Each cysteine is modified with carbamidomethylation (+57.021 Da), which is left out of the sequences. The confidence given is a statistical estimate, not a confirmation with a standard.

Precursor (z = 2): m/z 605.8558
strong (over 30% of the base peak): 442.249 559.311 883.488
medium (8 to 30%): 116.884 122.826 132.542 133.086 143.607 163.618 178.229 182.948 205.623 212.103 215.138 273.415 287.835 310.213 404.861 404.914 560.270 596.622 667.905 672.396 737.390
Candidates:
- LTLPNLPSEVK	probable, 90%
Calculated monoisotopic mass: 1209.6969 Da | Precursor error: +0.1 ppm | Matched intensity: 49% | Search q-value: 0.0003 | Protein: Dynein heavy chain, putative (PBANKA_0507300, A0A509AIQ6) | Residues: 164-174 | Organism: Plasmodium berghei | Observed mass: 1209.697 Da | Order taken from the database: L1-T2, P4-N5, P7-K11
Peak annotations: 559.311 y5; 672.396 y6; 883.488 y8; 442.249 y8^2; 215.138 b2; 310.213 b3-18; 212.103 PN internal

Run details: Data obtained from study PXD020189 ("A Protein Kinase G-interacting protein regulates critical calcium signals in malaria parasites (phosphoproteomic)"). The sample material stems from Plasmodium berghei ANKA. Conditions of this sample: strain: ANKA. Proteins were proteolysed with trypsin. The data come from Orbitrap Fusion Lumos.